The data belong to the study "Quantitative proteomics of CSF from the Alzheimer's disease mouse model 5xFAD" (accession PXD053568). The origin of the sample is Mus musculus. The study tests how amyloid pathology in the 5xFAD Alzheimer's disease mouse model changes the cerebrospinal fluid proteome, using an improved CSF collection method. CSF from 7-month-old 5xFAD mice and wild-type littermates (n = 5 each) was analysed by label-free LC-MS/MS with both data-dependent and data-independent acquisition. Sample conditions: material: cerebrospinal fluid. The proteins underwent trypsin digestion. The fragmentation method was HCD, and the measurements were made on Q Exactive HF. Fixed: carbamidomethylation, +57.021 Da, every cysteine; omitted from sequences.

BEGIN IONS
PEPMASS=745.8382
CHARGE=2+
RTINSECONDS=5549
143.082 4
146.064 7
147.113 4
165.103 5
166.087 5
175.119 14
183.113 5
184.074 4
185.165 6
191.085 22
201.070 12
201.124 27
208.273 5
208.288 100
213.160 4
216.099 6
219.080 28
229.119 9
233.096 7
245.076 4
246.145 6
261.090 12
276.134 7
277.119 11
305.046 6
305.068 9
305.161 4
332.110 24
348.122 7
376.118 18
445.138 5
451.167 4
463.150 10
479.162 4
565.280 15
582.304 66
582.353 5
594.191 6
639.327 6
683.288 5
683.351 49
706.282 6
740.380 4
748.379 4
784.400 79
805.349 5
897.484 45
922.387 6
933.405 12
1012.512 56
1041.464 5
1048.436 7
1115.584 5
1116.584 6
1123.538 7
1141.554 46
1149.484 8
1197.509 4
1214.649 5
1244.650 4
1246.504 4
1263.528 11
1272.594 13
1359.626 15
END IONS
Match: MSMEDLTTPYFR [99%]
Calculated mass: 1489.6581 Da; Protein match: Serine protease inhibitor A3N (Serpina3n, Q91WP6); Position in protein: 242-253; Neutral mass: 1489.662 Da; Order not fixed by the main ion series: P9-F11
Matched peaks:
mz,ion
175.119,y1
191.085,a2
201.070,b2-18
201.124,int. DL-28
219.080,b2
229.119,int. DL
233.096,int. ME-28
245.076,int. ED
261.090,int. ME
305.161,y2-17
332.110,b3-18
348.122,int. SME
376.118,int. MED
451.167,a4
463.150,int. SMED
479.162,b4
565.280,y4-17
582.304,y4
594.191,b5
683.351,y5
784.400,y6
897.484,y7
1012.512,y8
1123.538,y9-18
1141.554,y9
1272.594,y10
1359.626,y11